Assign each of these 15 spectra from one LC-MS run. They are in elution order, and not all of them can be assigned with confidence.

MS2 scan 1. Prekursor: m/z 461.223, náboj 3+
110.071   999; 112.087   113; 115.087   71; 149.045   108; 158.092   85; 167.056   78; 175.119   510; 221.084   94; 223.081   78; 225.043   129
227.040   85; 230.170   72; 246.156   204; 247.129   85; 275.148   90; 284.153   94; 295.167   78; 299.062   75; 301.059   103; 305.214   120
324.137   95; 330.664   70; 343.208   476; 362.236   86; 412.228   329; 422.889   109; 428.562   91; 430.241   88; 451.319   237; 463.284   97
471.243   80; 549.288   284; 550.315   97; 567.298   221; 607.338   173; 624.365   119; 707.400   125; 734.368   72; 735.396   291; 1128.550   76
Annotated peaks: 110.071 [imm. H] | 112.087 [imm. R-NH3] | 158.092 [y1-NH3] | 175.119 [y1] | 246.156 [y2] | 275.148 [y5-H3PO4 2+] | 305.214 [cleaved tag] | 324.137 [y5 2+] | 343.208 [y3] | 362.236 [b1] | 412.228 [y4-H3PO4] | 428.562 [prec-H3PO4 3+] | 463.284 [b2] | 471.243 [b7-H3PO4 2+] | 549.288 [y5-H3PO4] | 550.315 [b3] | 607.338 [b4] | 707.400 [a5] | 734.368 [y7-H3PO4] | 735.396 [b5]
Plausible peptides:
* (+304.21)-GTSGQHS(+79.97)PAR | 99%

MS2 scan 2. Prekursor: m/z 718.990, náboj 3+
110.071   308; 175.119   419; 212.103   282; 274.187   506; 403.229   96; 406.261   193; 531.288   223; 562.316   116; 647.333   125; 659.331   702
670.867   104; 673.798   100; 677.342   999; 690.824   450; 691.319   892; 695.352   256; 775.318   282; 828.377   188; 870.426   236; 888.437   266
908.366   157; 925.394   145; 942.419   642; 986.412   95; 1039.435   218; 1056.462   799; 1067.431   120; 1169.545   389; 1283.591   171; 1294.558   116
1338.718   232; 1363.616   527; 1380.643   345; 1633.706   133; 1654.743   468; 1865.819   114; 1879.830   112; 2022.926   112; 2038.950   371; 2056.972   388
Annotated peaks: 110.071 [imm. H] | 175.119 [y1] | 212.103 [int PN] | 274.187 [y2] | 403.229 [y3] | 406.261 [b1] | 531.288 [y4] | 562.316 [b3-H3PO4] | 677.342 [b4-H3PO4] | 690.824 [y11 2+] | 691.319 [y5] | 775.318 [b4] | 828.377 [y6] | 888.437 [b6-H3PO4] | 925.394 [y7-NH3] | 942.419 [y7] | 986.412 [b6] | 1039.435 [y8-NH3] | 1056.462 [y8] | 1169.545 [y9] | 1283.591 [y10] | 1363.616 [y11-NH3] | 1380.643 [y11] | 1654.743 [b12-H3PO4]
Plausible peptides:
* (+304.21)-TS(+79.97)SDPNLNNHC(+57.02)QEVR | 75%
* (+304.21)-TSS(+79.97)DPNLNNHC(+57.02)QEVR | 25%
The peaks do not settle the modification site.

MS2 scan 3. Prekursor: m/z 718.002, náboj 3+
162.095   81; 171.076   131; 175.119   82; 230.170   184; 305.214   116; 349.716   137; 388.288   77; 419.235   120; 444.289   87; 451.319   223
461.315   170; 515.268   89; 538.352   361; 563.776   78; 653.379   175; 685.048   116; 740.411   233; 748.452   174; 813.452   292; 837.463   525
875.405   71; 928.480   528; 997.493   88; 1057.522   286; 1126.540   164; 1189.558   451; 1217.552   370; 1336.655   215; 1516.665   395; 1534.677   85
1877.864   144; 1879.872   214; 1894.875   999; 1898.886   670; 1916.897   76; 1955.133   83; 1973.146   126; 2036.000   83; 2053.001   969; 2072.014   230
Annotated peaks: 305.214 [cleaved tag] | 349.716 [b4-H3PO4 2+] | 419.235 [y5 2+] | 451.319 [y1] | 461.315 [b1] | 538.352 [y2] | 563.776 [y7 2+] | 653.379 [y3] | 740.411 [y4] | 813.452 [b5-H3PO4] | 837.463 [y5] | 928.480 [b6-H3PO4] | 997.493 [y6] | 1057.522 [b7-H3PO4] | 1126.540 [y7] | 1217.552 [b8-H3PO4] | 1516.665 [b11-H3PO4]
Plausible peptides:
* (+304.21)-RPAS(+79.97)DDEC(+57.02)PSDSK(+304.21) | 99%

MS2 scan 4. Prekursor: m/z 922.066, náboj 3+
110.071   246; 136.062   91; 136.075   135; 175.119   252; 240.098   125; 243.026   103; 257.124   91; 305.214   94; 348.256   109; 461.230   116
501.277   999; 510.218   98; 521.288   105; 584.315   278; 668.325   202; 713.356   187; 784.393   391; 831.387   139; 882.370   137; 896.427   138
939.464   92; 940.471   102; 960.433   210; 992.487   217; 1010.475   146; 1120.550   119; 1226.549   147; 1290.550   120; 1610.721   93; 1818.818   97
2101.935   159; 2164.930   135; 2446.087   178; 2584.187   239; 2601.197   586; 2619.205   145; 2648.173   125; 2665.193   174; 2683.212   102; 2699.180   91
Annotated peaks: 110.071 [imm. H] | 136.075 [imm. Y] | 175.119 [y1] | 257.124 [int QQ] | 305.214 [cleaved tag] | 461.230 [y8-H3PO4 2+] | 501.277 [y4] | 510.218 [y8 2+] | 521.288 [b2] | 584.315 [y5-H3PO4] | 668.325 [b3] | 713.356 [y6-H3PO4] | 784.393 [y7-H3PO4] | 831.387 [b4] | 882.370 [y7] | 896.427 [b5-CH4SO] | 960.433 [b5] | 992.487 [y9-H3PO4] | 1010.475 [b6-CH4SO] | 1120.550 [y10-H3PO4] | 1226.549 [b8-CH4SO] | 1290.550 [b8] | 1610.721 [b11-CH4SO] | 1818.818 [b13-CH4SO]
Plausible peptides:
* (+304.21)-SEM(+15.99)YENSEQQQAHAET(+79.97)PTQR | 99%

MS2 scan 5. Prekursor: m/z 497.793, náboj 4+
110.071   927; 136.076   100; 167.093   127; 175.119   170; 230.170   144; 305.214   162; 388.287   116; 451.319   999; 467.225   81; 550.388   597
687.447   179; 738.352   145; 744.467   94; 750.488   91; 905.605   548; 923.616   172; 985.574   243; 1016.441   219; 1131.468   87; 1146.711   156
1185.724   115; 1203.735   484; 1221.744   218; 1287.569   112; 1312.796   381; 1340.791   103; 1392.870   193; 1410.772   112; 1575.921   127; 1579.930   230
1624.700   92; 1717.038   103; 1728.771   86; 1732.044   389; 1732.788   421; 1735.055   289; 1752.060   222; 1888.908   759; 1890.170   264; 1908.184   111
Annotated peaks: 110.071 [imm. H] | 305.214 [cleaved tag] | 451.319 [y1] | 550.388 [y2] | 687.447 [y3] | 744.467 [y4] | 905.605 [b3-H3PO4] | 985.574 [y7] | 1146.711 [b6-H3PO4] | 1203.735 [b7-H3PO4] | 1340.791 [b8-H3PO4]
Plausible peptides:
* (+304.21)-VK(+304.21)S(+79.97)PGSGHVK(+304.21) | 95%

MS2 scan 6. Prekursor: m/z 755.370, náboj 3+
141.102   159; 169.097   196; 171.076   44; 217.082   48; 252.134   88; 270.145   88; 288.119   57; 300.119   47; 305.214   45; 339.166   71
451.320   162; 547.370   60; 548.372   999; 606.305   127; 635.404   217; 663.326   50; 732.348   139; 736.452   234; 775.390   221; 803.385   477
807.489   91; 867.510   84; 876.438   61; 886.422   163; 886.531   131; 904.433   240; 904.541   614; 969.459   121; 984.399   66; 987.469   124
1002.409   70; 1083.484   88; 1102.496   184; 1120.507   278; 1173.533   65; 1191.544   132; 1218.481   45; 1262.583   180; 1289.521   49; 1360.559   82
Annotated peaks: 141.102 [int AP-CO] | 169.097 [int AP] | 217.082 [int TD] | 252.134 [int PAT-H2O] | 270.145 [int PAT] | 288.119 [int TDA] | 305.214 [cleaved tag] | 451.320 [y1] | 548.372 [y2] | 606.305 [b3] | 635.404 [y3] | 663.326 [b4] | 732.348 [b5-H3PO4] | 736.452 [y4] | 803.385 [b6-H3PO4] | 807.489 [y5] | 886.531 [y6-H2O] | 904.433 [b7-H3PO4] | 904.541 [y6] | 984.399 [b7-H2O] | 1002.409 [b7] | 1120.507 [b9-H3PO4] | 1191.544 [b10-H3PO4] | 1218.481 [b9] | 1262.583 [b11-H3PO4] | 1289.521 [b10] | 1360.559 [b11]
Plausible peptides:
* (+304.21)-EGDGS(+79.97)ATTDAAPATSPK(+304.21) | 98%

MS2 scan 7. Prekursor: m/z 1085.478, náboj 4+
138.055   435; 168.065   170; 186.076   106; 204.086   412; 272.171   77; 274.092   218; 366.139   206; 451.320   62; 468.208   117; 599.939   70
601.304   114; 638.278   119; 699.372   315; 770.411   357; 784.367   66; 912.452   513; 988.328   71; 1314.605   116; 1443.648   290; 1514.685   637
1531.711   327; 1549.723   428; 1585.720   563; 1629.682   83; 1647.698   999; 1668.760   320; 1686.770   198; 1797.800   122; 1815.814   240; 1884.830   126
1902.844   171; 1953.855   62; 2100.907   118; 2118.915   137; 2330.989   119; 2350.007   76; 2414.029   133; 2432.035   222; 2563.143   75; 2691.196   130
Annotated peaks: 272.171 [y2] | 468.208 [int PPSAD] | 601.304 [y5] | 699.372 [b4] | 770.411 [b5] | 784.367 [b13-H2O 2+] | 912.452 [y8] | 1314.605 [b10] | 1443.648 [b11] | 1514.685 [b12] | 1549.723 [y15-H3PO4] | 1585.720 [b13] | 1629.682 [y15-H2O] | 1647.698 [y15] | 1668.760 [b14-H2O] | 1686.770 [b14] | 1797.800 [b15-H2O] | 1815.814 [b15] | 1884.830 [b16-H2O] | 1902.844 [b16] | 2100.907 [b18-H2O] | 2118.915 [b18] | 2350.007 [b21]
Plausible peptides:
* (+304.21)-EGAHAPC(+57.02)ASEEAATESSESGSTLQPPSADST(+79.97)PDVNQSPR | 45%
* (+304.21)-EGAHAPC(+57.02)ASEEAATESSESGSTLQPPSADS(+79.97)TPDVNQSPR | 30%
* (+304.21)-EGAHAPC(+57.02)ASEEAATESSESGSTLQPPS(+79.97)ADSTPDVNQSPR | 10%
The peaks do not settle the modification site.

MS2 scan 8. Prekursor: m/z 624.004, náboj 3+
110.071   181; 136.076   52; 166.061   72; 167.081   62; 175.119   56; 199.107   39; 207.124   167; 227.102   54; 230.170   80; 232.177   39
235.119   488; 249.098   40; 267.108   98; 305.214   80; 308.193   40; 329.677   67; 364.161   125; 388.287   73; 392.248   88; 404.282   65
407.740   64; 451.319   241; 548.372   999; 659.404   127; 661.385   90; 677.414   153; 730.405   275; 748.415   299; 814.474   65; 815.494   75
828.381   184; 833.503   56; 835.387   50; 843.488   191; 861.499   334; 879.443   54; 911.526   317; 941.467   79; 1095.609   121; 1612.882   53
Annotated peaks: 110.071 [imm. H] | 199.107 [int EP-CO] | 207.124 [int PH-CO] | 227.102 [int EP] | 235.119 [int PH] | 249.098 [int HE-H2O] | 267.108 [int HE] | 305.214 [cleaved tag] | 364.161 [int PHE] | 392.248 [b1] | 407.740 [y4 2+] | 451.319 [y1] | 548.372 [y2] | 659.404 [y3-H2O] | 661.385 [b4-H3PO4] | 677.414 [y3] | 748.415 [b5-H3PO4] | 814.474 [y4] | 828.381 [b5-H2O] | 861.499 [b6-H3PO4] | 911.526 [y5] | 941.467 [b6-H2O] | 1095.609 [b8-H3PO4]
Plausible peptides:
* (+304.21)-SS(+79.97)SLSIPHEPK(+304.21) | 60%
* (+304.21)-SSS(+79.97)LSIPHEPK(+304.21) | 35%
The peaks do not settle the modification site.

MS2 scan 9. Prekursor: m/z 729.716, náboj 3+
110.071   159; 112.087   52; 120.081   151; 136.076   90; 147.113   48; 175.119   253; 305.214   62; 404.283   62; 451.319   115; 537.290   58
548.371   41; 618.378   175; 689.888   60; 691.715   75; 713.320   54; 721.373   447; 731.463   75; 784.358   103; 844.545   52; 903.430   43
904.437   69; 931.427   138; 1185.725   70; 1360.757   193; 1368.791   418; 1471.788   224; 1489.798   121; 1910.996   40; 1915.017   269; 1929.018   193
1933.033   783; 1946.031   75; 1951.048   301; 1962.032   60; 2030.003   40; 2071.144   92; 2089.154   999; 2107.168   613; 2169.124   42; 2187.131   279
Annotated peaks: 110.071 [imm. H] | 112.087 [imm. R-NH3] | 175.119 [y1] | 305.214 [cleaved tag] | 404.283 [b1] | 537.290 [y5] | 618.378 [b3] | 721.373 [y7] | 731.463 [b4] | 844.545 [b5] | 904.437 [y9-H3PO4] | 1185.725 [b8] | 1368.791 [b10-H3PO4] | 1471.788 [y14-H3PO4] | 2187.131 [prec]
Plausible peptides:
* (+304.21)-VVDLLANRNS(+79.97)PSGPAHR | 99%

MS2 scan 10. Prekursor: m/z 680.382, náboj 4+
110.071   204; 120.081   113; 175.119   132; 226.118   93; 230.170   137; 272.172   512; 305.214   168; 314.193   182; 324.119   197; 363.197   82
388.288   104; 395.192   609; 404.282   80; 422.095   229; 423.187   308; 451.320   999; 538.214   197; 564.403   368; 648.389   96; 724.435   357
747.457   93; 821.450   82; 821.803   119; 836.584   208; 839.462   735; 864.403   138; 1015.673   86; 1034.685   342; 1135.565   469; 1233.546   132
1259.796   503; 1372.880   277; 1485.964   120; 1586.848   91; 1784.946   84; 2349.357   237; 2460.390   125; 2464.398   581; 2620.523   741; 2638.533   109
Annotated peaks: 175.119 [y1] | 272.172 [y2] | 305.214 [cleaved tag] | 363.197 [y6-H3PO4 2+] | 404.282 [b1] | 836.584 [b2] | 1034.685 [b4] | 1135.565 [y10-H3PO4] | 1233.546 [y10] | 1259.796 [b6] | 1372.880 [b7] | 1485.964 [b8] | 1586.848 [y14-H3PO4] | 1784.946 [y16-H3PO4] | 2349.357 [b16-H3PO4]
Plausible peptides:
* (+304.21)-VK(+304.21)PTPQLLPPTDRPMS(+79.97)PR | 99%

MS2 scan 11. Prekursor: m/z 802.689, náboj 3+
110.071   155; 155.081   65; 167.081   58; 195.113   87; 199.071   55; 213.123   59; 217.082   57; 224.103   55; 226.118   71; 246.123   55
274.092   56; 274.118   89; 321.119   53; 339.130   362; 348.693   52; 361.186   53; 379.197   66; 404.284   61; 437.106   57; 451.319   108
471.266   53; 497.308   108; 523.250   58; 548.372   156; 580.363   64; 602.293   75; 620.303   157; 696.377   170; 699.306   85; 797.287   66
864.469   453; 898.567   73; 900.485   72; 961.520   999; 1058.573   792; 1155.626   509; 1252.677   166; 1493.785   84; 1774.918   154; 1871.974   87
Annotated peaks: 155.081 [int GP] | 195.113 [int PP] | 199.071 [b2-H3PO4] | 226.118 [int PQ] | 348.693 [y6 2+] | 379.197 [int PPPS] | 437.106 [b4-H3PO4] | 471.266 [y4] | 523.250 [int PPSPSG] | 696.377 [y6] | 864.469 [y8] | 961.520 [y9] | 1058.573 [y10] | 1155.626 [y11] | 1252.677 [y12] | 1493.785 [y15] | 1774.918 [y18] | 1871.974 [y19]
Plausible peptides:
* (+42.01)-S(+79.97)SGT(+79.97)PPPSPSGPPPPPAPQPQAR | 35%
* (+42.01)-SSGT(+79.97)PPPS(+79.97)PSGPPPPPAPQPQAR | 30%
* (+42.01)-SS(+79.97)GT(+79.97)PPPSPSGPPPPPAPQPQAR | 20%
The peaks do not settle the modification site.

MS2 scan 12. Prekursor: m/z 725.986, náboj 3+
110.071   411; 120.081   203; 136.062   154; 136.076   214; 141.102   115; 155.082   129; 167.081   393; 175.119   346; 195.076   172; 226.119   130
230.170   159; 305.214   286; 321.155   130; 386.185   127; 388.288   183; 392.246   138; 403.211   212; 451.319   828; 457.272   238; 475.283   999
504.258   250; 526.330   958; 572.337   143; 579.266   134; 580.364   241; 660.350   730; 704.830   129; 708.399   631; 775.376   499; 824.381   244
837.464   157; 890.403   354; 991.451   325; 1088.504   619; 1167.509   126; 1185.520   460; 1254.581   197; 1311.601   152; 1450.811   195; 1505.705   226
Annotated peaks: 155.082 [int PG] | 175.119 [y1] | 305.214 [cleaved tag] | 386.185 [y3-NH3] | 392.246 [b1] | 403.211 [y3] | 475.283 [b2-H3PO4] | 504.258 [y4] | 572.337 [b3-H3PO4] | 579.266 [y11-H3PO4 2+] | 660.350 [y6] | 704.830 [y14-H3PO4 2+] | 775.376 [y7] | 824.381 [b5] | 890.403 [y8] | 991.451 [y9] | 1088.504 [y10] | 1254.581 [y12-H3PO4] | 1311.601 [y13-H3PO4] | 1505.705 [y15-H3PO4]
Plausible peptides:
* (+304.21)-ST(+79.97)PPGPS(+79.97)PTDDGVTPMR | 95%

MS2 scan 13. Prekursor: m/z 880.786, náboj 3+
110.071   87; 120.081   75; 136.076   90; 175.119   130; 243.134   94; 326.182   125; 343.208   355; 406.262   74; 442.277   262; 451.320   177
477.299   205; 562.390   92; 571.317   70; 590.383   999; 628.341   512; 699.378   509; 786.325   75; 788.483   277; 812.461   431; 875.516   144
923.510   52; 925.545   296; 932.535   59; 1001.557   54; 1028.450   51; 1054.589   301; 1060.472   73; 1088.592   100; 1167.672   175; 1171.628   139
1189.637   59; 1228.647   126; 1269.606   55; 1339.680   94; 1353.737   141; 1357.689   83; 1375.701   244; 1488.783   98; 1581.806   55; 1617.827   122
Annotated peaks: 175.119 [y1] | 243.134 [int EL] | 326.182 [y3-NH3] | 343.208 [y3] | 406.262 [b1] | 442.277 [y4] | 477.299 [b2] | 562.390 [a3] | 571.317 [y5] | 590.383 [b3] | 628.341 [y6] | 699.378 [y7] | 788.483 [b5] | 812.461 [y8] | 875.516 [b6] | 925.545 [y9] | 932.535 [b7] | 1001.557 [b8-H3PO4] | 1054.589 [y10] | 1088.592 [b9-H3PO4] | 1167.672 [y11] | 1189.637 [b10-H3PO4] | 1269.606 [b10-H2O] | 1353.737 [y13] | 1375.701 [b12-H3PO4] | 1488.783 [b13-H3PO4] | 1617.827 [b14-H3PO4]
Plausible peptides:
* (+304.21)-TALPTSGS(+79.97)STGELELLAGEVPAR | 75%
* (+304.21)-TALPTSGSS(+79.97)TGELELLAGEVPAR | 20%
The peaks do not settle the modification site.

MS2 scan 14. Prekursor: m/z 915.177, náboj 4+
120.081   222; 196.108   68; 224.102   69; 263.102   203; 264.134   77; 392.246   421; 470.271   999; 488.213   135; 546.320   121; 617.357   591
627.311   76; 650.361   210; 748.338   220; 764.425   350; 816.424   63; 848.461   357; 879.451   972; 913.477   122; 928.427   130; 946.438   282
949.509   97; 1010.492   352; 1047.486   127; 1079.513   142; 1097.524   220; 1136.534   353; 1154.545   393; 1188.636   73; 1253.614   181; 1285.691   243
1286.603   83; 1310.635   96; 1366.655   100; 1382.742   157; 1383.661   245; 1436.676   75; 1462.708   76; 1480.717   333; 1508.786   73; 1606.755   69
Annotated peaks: 120.081 [imm. F] | 263.102 [int FD] | 392.246 [b1] | 470.271 [y4] | 488.213 [int PGAFD] | 546.320 [b3] | 617.357 [b4] | 650.361 [y6-H3PO4] | 748.338 [y6] | 764.425 [b5] | 848.461 [y8-H3PO4] | 879.451 [b6] | 928.427 [y8-H2O] | 946.438 [y8] | 949.509 [y9-H3PO4] | 1010.492 [b7] | 1047.486 [y9] | 1079.513 [b8-H2O] | 1097.524 [b8] | 1136.534 [b9-H2O] | 1154.545 [b9] | 1188.636 [y12-H3PO4] | 1253.614 [b10] | 1285.691 [y13-H3PO4] | 1286.603 [y12] | 1310.635 [b11] | 1382.742 [y14-H3PO4] | 1383.661 [y13] | 1436.676 [b13-H2O] | 1462.708 [y14-H2O] | 1480.717 [y14] | 1606.755 [y16-H3PO4]
Plausible peptides:
* (+304.21)-SPGAFDMSGVGGSLAESVGS(+79.97)PPPAATPTPT(+79.97)PPTR | 80%
* (+304.21)-SPGAFDMSGVGGS(+79.97)LAESVGSPPPAATPTPT(+79.97)PPTR | 10%
* (+304.21)-SPGAFDMSGVGGSLAES(+79.97)VGSPPPAATPTPT(+79.97)PPTR | 5%
The peaks do not settle the modification site.

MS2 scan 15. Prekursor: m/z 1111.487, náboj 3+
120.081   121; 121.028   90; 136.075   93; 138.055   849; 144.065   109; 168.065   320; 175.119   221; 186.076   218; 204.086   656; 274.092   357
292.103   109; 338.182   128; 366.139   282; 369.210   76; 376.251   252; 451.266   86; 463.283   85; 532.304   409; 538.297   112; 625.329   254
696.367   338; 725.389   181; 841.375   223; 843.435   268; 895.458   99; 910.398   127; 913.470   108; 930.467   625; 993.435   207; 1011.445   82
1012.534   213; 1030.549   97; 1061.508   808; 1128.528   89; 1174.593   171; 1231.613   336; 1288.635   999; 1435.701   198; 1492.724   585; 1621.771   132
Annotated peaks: 120.081 [imm. F] | 136.075 [imm. Y] | 175.119 [y1] | 338.182 [y2] | 376.251 [b1] | 451.266 [y3] | 463.283 [b2] | 532.304 [b3-H3PO4] | 538.297 [y4] | 625.329 [y5] | 696.367 [y6] | 841.375 [b5] | 843.435 [y7] | 910.398 [b6-H2O] | 930.467 [y8] | 993.435 [y18-H2O 2+] | 1011.445 [b7-H2O] | 1030.549 [b8-H3PO4] | 1061.508 [y9] | 1128.528 [b8] | 1174.593 [y10] | 1231.613 [y11] | 1288.635 [y12] | 1435.701 [y13] | 1492.724 [y14] | 1621.771 [y15]
Plausible peptides:
* (+304.21)-ASS(+79.97)PNSTVSNNS(+79.97)TEGFGGIMSFASSLYR | 40%
* (+304.21)-ASS(+79.97)PNSTVS(+79.97)NNSTEGFGGIMSFASSLYR | 35%
* (+304.21)-ASS(+79.97)PNSTVSNNST(+79.97)EGFGGIMSFASSLYR | 15%
* (+304.21)-ASS(+79.97)PNS(+79.97)TVSNNSTEGFGGIMSFASSLYR | 5%
The peaks do not settle the modification site.

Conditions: This sample is of Rattus norvegicus origin. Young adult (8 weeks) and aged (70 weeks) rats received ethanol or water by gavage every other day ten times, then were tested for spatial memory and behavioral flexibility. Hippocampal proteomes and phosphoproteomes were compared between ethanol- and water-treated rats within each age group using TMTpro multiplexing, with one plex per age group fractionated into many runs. Sample details: material: hippocampus; time: young adult (8 weeks old at start); extract: phosphopeptide enrichment; tmt mix: ethanol gavage and water gavage rats; fraction: 3. The peptides come from proteins digested with trypsin. These spectra were measured on Q Exactive HF.